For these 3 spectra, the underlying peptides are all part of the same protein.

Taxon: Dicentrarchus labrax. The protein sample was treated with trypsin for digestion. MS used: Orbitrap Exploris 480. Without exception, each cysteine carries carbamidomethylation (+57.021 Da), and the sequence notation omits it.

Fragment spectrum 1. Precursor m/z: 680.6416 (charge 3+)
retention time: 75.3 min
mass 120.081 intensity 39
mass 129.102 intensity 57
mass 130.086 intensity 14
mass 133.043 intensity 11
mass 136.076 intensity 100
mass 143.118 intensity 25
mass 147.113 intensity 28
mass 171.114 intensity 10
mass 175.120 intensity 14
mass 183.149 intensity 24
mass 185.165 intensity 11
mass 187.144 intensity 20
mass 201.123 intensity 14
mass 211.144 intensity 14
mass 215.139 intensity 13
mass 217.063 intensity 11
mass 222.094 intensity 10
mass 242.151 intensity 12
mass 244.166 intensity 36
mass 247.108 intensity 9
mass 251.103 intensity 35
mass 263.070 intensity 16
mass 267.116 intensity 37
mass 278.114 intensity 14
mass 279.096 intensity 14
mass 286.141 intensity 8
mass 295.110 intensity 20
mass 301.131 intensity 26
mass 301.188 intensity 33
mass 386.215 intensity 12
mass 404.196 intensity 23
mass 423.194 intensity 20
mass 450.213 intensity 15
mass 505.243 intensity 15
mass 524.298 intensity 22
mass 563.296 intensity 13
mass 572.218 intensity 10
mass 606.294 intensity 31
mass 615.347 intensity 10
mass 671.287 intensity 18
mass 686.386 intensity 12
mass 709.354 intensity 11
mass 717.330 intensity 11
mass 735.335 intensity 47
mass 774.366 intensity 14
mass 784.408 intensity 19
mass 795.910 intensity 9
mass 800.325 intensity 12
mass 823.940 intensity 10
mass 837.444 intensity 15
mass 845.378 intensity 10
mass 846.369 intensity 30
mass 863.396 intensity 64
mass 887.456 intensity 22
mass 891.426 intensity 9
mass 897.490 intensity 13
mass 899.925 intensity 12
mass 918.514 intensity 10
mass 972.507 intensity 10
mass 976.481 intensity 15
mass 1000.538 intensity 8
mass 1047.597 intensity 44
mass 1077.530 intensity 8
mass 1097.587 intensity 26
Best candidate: MYYNVEYTIQETTCPK 99%
Ions assigned:
mass 120.081 intensity 39 assignment ?
mass 129.102 intensity 57 assignment y1-H2O
mass 130.086 intensity 14 assignment y1-NH3
mass 133.043 intensity 11 assignment immonium C(cam)
mass 136.076 intensity 100 assignment immonium Y
mass 143.118 intensity 25 assignment ?
mass 147.113 intensity 28 assignment y1
mass 171.114 intensity 10 assignment ?
mass 175.120 intensity 14 assignment ?
mass 183.149 intensity 24 assignment ?
mass 185.165 intensity 11 assignment ?
mass 187.144 intensity 20 assignment int. TI-CO
mass 201.123 intensity 14 assignment ?
mass 211.144 intensity 14 assignment ?
mass 215.139 intensity 13 assignment int. TI
mass 217.063 intensity 11 assignment ?
mass 222.094 intensity 10 assignment ?
mass 242.151 intensity 12 assignment int. IQ
mass 244.166 intensity 36 assignment y2
mass 247.108 intensity 9 assignment ?
mass 251.103 intensity 35 assignment ?
mass 263.070 intensity 16 assignment ?
mass 267.116 intensity 37 assignment a2
mass 278.114 intensity 14 assignment int. YN
mass 279.096 intensity 14 assignment ?
mass 286.141 intensity 8 assignment ?
mass 295.110 intensity 20 assignment b2
mass 301.131 intensity 26 assignment ?
mass 301.188 intensity 33 assignment ?
mass 386.215 intensity 12 assignment ?
mass 404.196 intensity 23 assignment y3
mass 423.194 intensity 20 assignment y7-H2O++
mass 450.213 intensity 15 assignment ?
mass 505.243 intensity 15 assignment y4
mass 524.298 intensity 22 assignment ?
mass 563.296 intensity 13 assignment ?
mass 572.218 intensity 10 assignment b4
mass 606.294 intensity 31 assignment y5
mass 615.347 intensity 10 assignment ?
mass 671.287 intensity 18 assignment b5
mass 686.386 intensity 12 assignment ?
mass 709.354 intensity 11 assignment ?
mass 717.330 intensity 11 assignment y6-H2O
mass 735.335 intensity 47 assignment y6
mass 774.366 intensity 14 assignment ?
mass 784.408 intensity 19 assignment ?
mass 795.910 intensity 9 assignment ?
mass 800.325 intensity 12 assignment b6
mass 823.940 intensity 10 assignment ?
mass 837.444 intensity 15 assignment ?
mass 845.378 intensity 10 assignment y7-H2O
mass 846.369 intensity 30 assignment y7-NH3
mass 863.396 intensity 64 assignment y7
mass 887.456 intensity 22 assignment ?
mass 891.426 intensity 9 assignment ?
mass 897.490 intensity 13 assignment ?
mass 899.925 intensity 12 assignment ?
mass 918.514 intensity 10 assignment ?
mass 972.507 intensity 10 assignment ?
mass 976.481 intensity 15 assignment y8
mass 1000.538 intensity 8 assignment ?
mass 1047.597 intensity 44 assignment ?
mass 1077.530 intensity 8 assignment y9
mass 1097.587 intensity 26 assignment ?

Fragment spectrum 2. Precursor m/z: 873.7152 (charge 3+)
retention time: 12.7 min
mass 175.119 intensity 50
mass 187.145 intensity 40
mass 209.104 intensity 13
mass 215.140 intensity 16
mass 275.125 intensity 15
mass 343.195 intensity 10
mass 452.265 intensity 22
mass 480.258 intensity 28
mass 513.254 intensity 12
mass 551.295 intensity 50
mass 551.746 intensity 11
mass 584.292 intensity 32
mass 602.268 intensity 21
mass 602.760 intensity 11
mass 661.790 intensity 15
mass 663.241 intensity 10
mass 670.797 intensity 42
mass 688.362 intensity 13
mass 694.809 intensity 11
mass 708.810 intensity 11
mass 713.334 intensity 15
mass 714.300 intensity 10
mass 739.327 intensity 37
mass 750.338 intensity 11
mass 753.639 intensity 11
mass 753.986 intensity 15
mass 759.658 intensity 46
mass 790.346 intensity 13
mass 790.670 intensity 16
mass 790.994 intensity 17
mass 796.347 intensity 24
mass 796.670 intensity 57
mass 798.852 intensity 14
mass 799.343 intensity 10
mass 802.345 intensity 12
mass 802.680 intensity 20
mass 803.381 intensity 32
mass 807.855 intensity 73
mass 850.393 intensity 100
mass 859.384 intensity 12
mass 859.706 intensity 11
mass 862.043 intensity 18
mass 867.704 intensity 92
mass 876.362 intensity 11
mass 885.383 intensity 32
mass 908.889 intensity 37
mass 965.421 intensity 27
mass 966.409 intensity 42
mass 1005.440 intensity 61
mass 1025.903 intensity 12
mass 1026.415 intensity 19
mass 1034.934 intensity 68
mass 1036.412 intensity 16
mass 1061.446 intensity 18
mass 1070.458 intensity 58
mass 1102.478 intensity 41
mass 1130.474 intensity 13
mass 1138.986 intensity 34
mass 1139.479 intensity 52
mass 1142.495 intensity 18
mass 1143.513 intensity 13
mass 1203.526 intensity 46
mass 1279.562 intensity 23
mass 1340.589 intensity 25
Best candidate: TLQHAHDSDHHHTHDHEAGSGHR 99%
Ions assigned:
mass 175.119 intensity 50 assignment y1
mass 187.145 intensity 40 assignment a2
mass 209.104 intensity 13 assignment int. HA
mass 215.140 intensity 16 assignment b2
mass 275.125 intensity 15 assignment int. HH
mass 343.195 intensity 10 assignment b3
mass 452.265 intensity 22 assignment a4
mass 480.258 intensity 28 assignment b4
mass 513.254 intensity 12 assignment y5
mass 551.295 intensity 50 assignment b5
mass 551.746 intensity 11 assignment y10++
mass 584.292 intensity 32 assignment y6
mass 602.268 intensity 21 assignment y11++
mass 602.760 intensity 11 assignment ?
mass 661.790 intensity 15 assignment y12-H2O++
mass 663.241 intensity 10 assignment ?
mass 670.797 intensity 42 assignment y12++
mass 688.362 intensity 13 assignment b6
mass 694.809 intensity 11 assignment ?
mass 708.810 intensity 11 assignment b12++
mass 713.334 intensity 15 assignment y7
mass 714.300 intensity 10 assignment ?
mass 739.327 intensity 37 assignment y13++
mass 750.338 intensity 11 assignment b13-H2O++
mass 753.639 intensity 11 assignment ?
mass 753.986 intensity 15 assignment ?
mass 759.658 intensity 46 assignment y20+++
mass 790.346 intensity 13 assignment ?
mass 790.670 intensity 16 assignment ?
mass 790.994 intensity 17 assignment ?
mass 796.347 intensity 24 assignment ?
mass 796.670 intensity 57 assignment ?
mass 798.852 intensity 14 assignment y14-H2O++
mass 799.343 intensity 10 assignment y14-NH3++
mass 802.345 intensity 12 assignment y21+++
mass 802.680 intensity 20 assignment y21+++ isotope
mass 803.381 intensity 32 assignment b7
mass 807.855 intensity 73 assignment y14++
mass 850.393 intensity 100 assignment y8
mass 859.384 intensity 12 assignment ?
mass 859.706 intensity 11 assignment ?
mass 862.043 intensity 18 assignment ?
mass 867.704 intensity 92 assignment p-H2O+++
mass 876.362 intensity 11 assignment ?
mass 885.383 intensity 32 assignment b15++
mass 908.889 intensity 37 assignment y16++
mass 965.421 intensity 27 assignment y9
mass 966.409 intensity 42 assignment y17++
mass 1005.440 intensity 61 assignment b9
mass 1025.903 intensity 12 assignment ?
mass 1026.415 intensity 19 assignment y18-NH3++
mass 1034.934 intensity 68 assignment y18++
mass 1036.412 intensity 16 assignment ?
mass 1061.446 intensity 18 assignment y19-H2O++
mass 1070.458 intensity 58 assignment y19++
mass 1102.478 intensity 41 assignment y10
mass 1130.474 intensity 13 assignment y20-NH3++
mass 1138.986 intensity 34 assignment y20++
mass 1139.479 intensity 52 assignment y20++ isotope
mass 1142.495 intensity 18 assignment b10
mass 1143.513 intensity 13 assignment ?
mass 1203.526 intensity 46 assignment y11
mass 1279.562 intensity 23 assignment b11
mass 1340.589 intensity 25 assignment y12

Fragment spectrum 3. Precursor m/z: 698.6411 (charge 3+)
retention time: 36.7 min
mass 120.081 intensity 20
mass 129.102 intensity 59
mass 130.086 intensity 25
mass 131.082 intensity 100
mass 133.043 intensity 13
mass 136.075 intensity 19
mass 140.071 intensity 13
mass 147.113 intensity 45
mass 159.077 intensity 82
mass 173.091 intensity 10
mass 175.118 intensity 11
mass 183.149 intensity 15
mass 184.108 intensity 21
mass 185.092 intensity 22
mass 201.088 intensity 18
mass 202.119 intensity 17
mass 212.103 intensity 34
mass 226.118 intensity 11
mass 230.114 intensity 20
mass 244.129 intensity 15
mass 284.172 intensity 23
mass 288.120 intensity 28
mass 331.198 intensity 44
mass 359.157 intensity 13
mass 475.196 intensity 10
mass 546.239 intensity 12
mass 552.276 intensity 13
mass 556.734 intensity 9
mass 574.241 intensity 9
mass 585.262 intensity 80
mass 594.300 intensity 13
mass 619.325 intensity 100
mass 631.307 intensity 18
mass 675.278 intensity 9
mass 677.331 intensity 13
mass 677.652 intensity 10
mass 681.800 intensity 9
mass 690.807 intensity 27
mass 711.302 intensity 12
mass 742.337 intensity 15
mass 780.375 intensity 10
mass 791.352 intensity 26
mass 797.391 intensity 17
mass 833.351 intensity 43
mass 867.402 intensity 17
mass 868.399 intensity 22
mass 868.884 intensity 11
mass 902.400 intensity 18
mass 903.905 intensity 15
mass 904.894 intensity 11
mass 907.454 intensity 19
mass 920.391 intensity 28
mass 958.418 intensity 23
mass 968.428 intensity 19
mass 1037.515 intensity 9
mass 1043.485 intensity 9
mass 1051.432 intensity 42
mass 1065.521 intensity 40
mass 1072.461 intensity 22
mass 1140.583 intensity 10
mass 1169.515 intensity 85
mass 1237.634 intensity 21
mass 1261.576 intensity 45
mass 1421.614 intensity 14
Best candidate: SAEAADKCPLMECEFAHK 99%
Ions assigned:
mass 120.081 intensity 20 assignment immonium F
mass 129.102 intensity 59 assignment y1-H2O
mass 130.086 intensity 25 assignment y1-NH3
mass 131.082 intensity 100 assignment a2
mass 133.043 intensity 13 assignment immonium C(cam)
mass 136.075 intensity 19 assignment ?
mass 140.071 intensity 13 assignment ?
mass 147.113 intensity 45 assignment y1
mass 159.077 intensity 82 assignment b2
mass 173.091 intensity 10 assignment ?
mass 175.118 intensity 11 assignment ?
mass 183.149 intensity 15 assignment ?
mass 184.108 intensity 21 assignment ?
mass 185.092 intensity 22 assignment ?
mass 201.088 intensity 18 assignment ?
mass 202.119 intensity 17 assignment ?
mass 212.103 intensity 34 assignment ?
mass 226.118 intensity 11 assignment ?
mass 230.114 intensity 20 assignment ?
mass 244.129 intensity 15 assignment ?
mass 284.172 intensity 23 assignment y2
mass 288.120 intensity 28 assignment b3
mass 331.198 intensity 44 assignment ?
mass 359.157 intensity 13 assignment b4
mass 475.196 intensity 10 assignment int. ADKC
mass 546.239 intensity 12 assignment ?
mass 552.276 intensity 13 assignment ?
mass 556.734 intensity 9 assignment ?
mass 574.241 intensity 9 assignment y9-NH3++
mass 585.262 intensity 80 assignment ?
mass 594.300 intensity 13 assignment ?
mass 619.325 intensity 100 assignment ?
mass 631.307 intensity 18 assignment ?
mass 675.278 intensity 9 assignment ?
mass 677.331 intensity 13 assignment ?
mass 677.652 intensity 10 assignment ?
mass 681.800 intensity 9 assignment ?
mass 690.807 intensity 27 assignment ?
mass 711.302 intensity 12 assignment y11++
mass 742.337 intensity 15 assignment ?
mass 780.375 intensity 10 assignment ?
mass 791.352 intensity 26 assignment y6
mass 797.391 intensity 17 assignment ?
mass 833.351 intensity 43 assignment b8
mass 867.402 intensity 17 assignment ?
mass 868.399 intensity 22 assignment ?
mass 868.884 intensity 11 assignment ?
mass 902.400 intensity 18 assignment ?
mass 903.905 intensity 15 assignment y15++
mass 904.894 intensity 11 assignment ?
mass 907.454 intensity 19 assignment ?
mass 920.391 intensity 28 assignment y7
mass 958.418 intensity 23 assignment ?
mass 968.428 intensity 19 assignment y16++
mass 1037.515 intensity 9 assignment ?
mass 1043.485 intensity 9 assignment b10
mass 1051.432 intensity 42 assignment y8
mass 1065.521 intensity 40 assignment ?
mass 1072.461 intensity 22 assignment ?
mass 1140.583 intensity 10 assignment ?
mass 1169.515 intensity 85 assignment ?
mass 1237.634 intensity 21 assignment ?
mass 1261.576 intensity 45 assignment y10
mass 1421.614 intensity 14 assignment y11

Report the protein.
Cystatin fetuin-B-type domain-containing protein (A0A8P4G3X5).

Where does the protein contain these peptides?
MYYNVEYTIQETTCPK (200-215), SAEAADKCPLMECEFAHK (216-233), TLQHAHDSDHHHTHDHEAGSGHR (317-339).

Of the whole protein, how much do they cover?
57 of 508 residues covered (11%).